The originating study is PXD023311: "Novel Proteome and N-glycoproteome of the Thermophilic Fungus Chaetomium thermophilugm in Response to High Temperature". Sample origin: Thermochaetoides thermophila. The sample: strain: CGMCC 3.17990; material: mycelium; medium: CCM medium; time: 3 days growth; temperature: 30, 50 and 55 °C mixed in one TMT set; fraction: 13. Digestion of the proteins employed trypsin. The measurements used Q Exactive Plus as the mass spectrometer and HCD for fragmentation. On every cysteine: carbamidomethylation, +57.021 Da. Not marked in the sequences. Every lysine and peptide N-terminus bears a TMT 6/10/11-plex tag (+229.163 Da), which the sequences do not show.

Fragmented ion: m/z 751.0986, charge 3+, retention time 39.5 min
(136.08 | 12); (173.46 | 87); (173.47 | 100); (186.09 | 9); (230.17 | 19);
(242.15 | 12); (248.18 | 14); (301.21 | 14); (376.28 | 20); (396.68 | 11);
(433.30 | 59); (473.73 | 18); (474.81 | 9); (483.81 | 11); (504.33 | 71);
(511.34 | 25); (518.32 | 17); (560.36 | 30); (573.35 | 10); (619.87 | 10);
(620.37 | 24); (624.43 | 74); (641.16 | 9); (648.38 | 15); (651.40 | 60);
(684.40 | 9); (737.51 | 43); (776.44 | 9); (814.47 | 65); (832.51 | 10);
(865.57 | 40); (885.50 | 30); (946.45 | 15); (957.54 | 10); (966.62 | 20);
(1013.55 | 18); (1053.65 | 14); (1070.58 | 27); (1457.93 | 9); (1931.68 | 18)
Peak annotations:
- 376.28: y1+ +K
- 433.30: y2+ +G
- 504.33: y3+ +A
- 651.40: y4+ +F
- 814.47: y5+ +Y
- 885.50: y6+ +A
- 1013.55: y8+ +GA
- 1070.58: y9+ +G
- 301.21: b1+ +A
- 511.34: b3+ +PI
- 624.43: b4+ +I
- 737.51: b5+ +L
- 865.57: b6+ +Q
- 966.62: b7+ +T
- 1053.65: b8+ +S
- 186.09: QG internal
- 242.15: LQ internal
- 136.08: immonium Y
- 230.17: intact tag
Sequences that fit:
1. APIILQTSQGGAAYFAGK - very strong
PTMs: only the fixed ones
Monoisotopic mass: 2250.2778 Da
Matched intensity: 59%
Backbone bonds with an ion: 15 of 17
From protein: Fructose-bisphosphate aldolase (CTHT_0050360, G0SD09)
Taxon: Chaetomium thermophilum
Neutral mass: 2250.274 Da